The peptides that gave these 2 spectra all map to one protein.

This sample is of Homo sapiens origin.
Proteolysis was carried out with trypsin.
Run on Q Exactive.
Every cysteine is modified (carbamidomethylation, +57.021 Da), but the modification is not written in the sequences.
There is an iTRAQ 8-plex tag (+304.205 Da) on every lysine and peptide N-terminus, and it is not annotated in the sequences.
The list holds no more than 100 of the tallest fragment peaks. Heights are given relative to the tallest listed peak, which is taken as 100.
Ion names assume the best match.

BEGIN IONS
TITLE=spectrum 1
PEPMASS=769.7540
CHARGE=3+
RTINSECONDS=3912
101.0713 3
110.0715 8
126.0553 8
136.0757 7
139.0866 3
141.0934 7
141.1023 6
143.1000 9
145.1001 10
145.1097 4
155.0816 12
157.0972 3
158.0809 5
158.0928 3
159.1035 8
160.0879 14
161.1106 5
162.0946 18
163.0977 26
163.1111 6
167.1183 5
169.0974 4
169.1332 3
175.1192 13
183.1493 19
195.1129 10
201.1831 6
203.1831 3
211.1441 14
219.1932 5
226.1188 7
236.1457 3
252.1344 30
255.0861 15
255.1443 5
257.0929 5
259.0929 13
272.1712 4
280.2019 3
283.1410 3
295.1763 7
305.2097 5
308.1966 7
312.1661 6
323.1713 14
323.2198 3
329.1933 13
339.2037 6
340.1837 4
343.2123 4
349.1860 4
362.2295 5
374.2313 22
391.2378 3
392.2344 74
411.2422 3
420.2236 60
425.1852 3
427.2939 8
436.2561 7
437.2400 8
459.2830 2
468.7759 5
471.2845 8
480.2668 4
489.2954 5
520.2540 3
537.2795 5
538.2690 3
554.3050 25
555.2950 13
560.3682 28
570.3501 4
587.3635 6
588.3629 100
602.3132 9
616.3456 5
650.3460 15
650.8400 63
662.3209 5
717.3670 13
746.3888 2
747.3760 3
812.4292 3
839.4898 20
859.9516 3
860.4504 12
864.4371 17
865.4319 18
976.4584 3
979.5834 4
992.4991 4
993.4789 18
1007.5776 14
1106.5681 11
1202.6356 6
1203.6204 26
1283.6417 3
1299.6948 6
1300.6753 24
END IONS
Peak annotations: 175.1192 -> y1, 272.1712 -> y2, 329.1933 -> y3, 554.3050 -> y5, 717.3670 -> y6, 864.4371 -> y7, 993.4789 -> y8, 1106.5681 -> y9, 1203.6204 -> y10, 602.3132 -> y10²⁺, 1300.6753 -> y11, 650.8400 -> y11²⁺, 860.4504 -> y16²⁺, 489.2954 -> b2, 588.3629 -> b3, 839.4898 -> b6, 1007.5776 -> b8, 158.0928 -> y1-NH3, 255.1443 -> y2-NH3, 312.1661 -> y3-NH3, 537.2795 -> y5-NH3, 976.4584 -> y8-NH3, 1283.6417 -> y11-NH3, 471.2845 -> b2-H2O, 570.3501 -> b3-H2O, 560.3682 -> a3, 979.5834 -> a8, 141.1023 -> int(PA-CO), 155.0816 -> int(PG), 167.1183 -> int(PP-CO), 169.0974 -> int(PA), 183.1493 -> int(PL-CO), 195.1129 -> int(PP), 211.1441 -> int(PL), 226.1188 -> int(PQ), 252.1344 -> int(PPG), 283.1410 -> int(PQG), 308.1966 -> int(PPL), 323.1713 -> int(PGPA), 349.1860 -> int(PPGP), 420.2236 -> int(PPGPA), 437.2400 -> int(PPLQ[Deamidated]), 747.3760 -> int(PPLQ[Deamidated]FY), 101.0713 -> imm(Q), 136.0757 -> imm(Y)
Best candidate: SPVPPGPAPPLQ[Deamidated]FYPQGPR - high, 98%

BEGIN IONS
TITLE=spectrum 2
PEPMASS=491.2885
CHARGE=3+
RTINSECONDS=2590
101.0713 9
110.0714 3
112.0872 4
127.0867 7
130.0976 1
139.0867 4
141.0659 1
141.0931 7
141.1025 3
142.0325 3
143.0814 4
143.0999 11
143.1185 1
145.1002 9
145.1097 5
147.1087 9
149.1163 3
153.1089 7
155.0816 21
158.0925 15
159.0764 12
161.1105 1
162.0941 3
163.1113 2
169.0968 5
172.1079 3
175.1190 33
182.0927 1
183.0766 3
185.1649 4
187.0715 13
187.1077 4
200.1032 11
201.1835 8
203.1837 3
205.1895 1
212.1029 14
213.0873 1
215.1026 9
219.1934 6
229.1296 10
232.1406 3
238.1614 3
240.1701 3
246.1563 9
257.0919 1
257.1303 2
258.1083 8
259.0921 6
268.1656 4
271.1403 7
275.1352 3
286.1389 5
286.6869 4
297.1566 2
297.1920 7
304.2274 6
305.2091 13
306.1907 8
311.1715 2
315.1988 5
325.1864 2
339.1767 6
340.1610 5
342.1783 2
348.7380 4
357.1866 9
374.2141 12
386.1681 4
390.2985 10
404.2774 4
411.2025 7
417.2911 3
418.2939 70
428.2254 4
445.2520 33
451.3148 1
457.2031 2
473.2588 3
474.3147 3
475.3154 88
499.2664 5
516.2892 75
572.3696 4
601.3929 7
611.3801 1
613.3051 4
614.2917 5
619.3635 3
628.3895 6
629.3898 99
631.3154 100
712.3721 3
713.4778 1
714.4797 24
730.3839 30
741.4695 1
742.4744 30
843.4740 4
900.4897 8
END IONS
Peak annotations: 175.1190 -> y1, 246.1563 -> y2, 374.2141 -> y3, 445.2520 -> y4, 516.2892 -> y5, 631.3154 -> y6, 730.3839 -> y7, 843.4740 -> y8, 900.4897 -> y9, 418.2939 -> b1, 475.3154 -> b2, 572.3696 -> b3, 629.3898 -> b4, 742.4744 -> b5, 158.0925 -> y1-NH3, 229.1296 -> y2-NH3, 357.1866 -> y3-NH3, 428.2254 -> y4-NH3, 613.3051 -> y6-H2O, 614.2917 -> y6-NH3, 712.3721 -> y7-H2O, 611.3801 -> b4-H2O, 390.2985 -> a1, 601.3929 -> a4, 714.4797 -> a5, 127.0867 -> int(GP-CO), 143.0814 -> int(AA), 155.0816 -> int(GP), 159.0764 -> int(DA-CO), 172.1079 -> int(AQ-CO), 187.0715 -> int(DA), 187.1077 -> int(VD-CO), 200.1032 -> int(AQ), 212.1029 -> int(GPG), 215.1026 -> int(VD), 258.1083 -> int(DAA), 268.1656 -> int(PGL), 271.1403 -> int(AAQ), 286.1389 -> int(VDA), 325.1864 -> int(GPGL), 342.1783 -> int(AAQA), 386.1681 -> int(DAAQ), 101.0713 -> imm(Q), 112.0872 -> imm(R-NH3)
Best candidate: LGPGLVDAAQAR - high, 99%

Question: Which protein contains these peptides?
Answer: Amine oxidase [copper-containing] 3 (AOC3, Q16853).

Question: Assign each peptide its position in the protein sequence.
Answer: LGPGLVDAAQAR (79-90), SPVPPGPAPPLQFYPQGPR (304-322).

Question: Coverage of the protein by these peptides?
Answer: 31 of 763 residues, which is 4%.